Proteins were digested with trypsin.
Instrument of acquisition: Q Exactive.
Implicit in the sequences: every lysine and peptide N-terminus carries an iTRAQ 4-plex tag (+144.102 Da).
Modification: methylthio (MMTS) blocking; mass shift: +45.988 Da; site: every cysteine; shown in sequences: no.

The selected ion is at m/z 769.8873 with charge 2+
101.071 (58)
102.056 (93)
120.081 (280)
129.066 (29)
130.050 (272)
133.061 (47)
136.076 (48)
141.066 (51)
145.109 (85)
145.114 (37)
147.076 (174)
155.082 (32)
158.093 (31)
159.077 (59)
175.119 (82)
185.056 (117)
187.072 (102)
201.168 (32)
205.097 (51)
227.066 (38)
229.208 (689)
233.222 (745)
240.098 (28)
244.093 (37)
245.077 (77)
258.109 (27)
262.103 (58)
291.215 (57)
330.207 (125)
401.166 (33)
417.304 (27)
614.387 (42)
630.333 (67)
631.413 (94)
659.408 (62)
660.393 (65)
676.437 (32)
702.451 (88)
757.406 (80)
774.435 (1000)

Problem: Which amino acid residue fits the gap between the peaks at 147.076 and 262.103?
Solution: The gap amounts to 115.027; the matching residue is aspartate (D) at residue mass 115.027.

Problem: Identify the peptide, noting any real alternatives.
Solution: KQNDVFGEADQ (confident, 99%)

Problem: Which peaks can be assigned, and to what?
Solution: 147.076: y1; 262.103: y2; 417.304: b1; 659.408: b3; 774.435: b4; 129.066: y1-H2O; 130.050: y1-NH3; 244.093: y2-H2O; 245.077: y2-NH3; 757.406: b4-NH3; 630.333: b9-H2O++; 631.413: a3; 159.077: GE-CO internal; 187.072: GE internal; 205.097: FG internal; 240.098: GEA-H2O internal; 258.109: GEA internal; 101.071: imm. Q; 102.056: imm. E; 120.081: imm. F; 145.109: cleaved tag

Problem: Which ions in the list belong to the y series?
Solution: y1 and y2.

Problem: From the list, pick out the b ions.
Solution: b1, b3 and b4.

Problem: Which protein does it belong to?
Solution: Rab GDP dissociation inhibitor alpha (Gdi1, P50396), residues 437 to 447.

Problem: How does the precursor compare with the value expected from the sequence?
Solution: The calculated value is m/z 769.8881, and the resulting error is -1.0 ppm.